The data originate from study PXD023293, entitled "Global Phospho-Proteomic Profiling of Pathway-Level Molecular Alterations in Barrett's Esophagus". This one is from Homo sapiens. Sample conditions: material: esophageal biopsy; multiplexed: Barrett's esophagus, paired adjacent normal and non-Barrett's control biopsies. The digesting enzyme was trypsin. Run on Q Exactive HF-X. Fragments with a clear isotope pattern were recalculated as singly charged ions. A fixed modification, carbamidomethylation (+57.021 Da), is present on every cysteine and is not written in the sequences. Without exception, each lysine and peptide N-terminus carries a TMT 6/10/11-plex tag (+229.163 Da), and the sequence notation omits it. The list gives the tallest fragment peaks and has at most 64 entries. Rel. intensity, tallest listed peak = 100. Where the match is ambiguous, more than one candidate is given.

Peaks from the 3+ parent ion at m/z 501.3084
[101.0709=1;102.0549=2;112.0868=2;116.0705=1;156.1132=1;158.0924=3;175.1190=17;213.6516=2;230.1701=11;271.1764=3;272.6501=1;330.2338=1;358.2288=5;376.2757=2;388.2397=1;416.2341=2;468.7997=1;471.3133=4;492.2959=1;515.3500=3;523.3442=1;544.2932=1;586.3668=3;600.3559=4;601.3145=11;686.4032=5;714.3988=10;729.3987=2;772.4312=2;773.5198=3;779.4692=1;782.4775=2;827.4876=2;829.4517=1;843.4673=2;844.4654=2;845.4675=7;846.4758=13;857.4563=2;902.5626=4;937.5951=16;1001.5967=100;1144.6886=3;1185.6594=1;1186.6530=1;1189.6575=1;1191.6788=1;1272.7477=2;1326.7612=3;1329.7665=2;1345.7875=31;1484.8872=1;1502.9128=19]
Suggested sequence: QIEEQIKR
How sure: firm, 99%
Modified residues: only the fixed ones | Monoisotopic mass: 1500.9030 Da | Precursor mass error: +0.3 ppm | Backbone bonds with an ion: 6 of 7 | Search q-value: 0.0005 | Taxon: Homo sapiens
What each peak is: y1 = 175.1190 | y4 = 773.5198 | y5 = 902.5626 | y7 = 1144.6886 | b1 = 358.2288 | b2 = 471.3133 | b3 = 600.3559 | b4 = 729.3987 | b5 = 857.4563 | y1-NH3 = 158.0924 | y2-NH3 = 515.3500 | a1 = 330.2338 | imm(Q) = 101.0709 | imm(E) = 102.0549 | imm(R-NH3) = 112.0868 | tag ion = 230.1701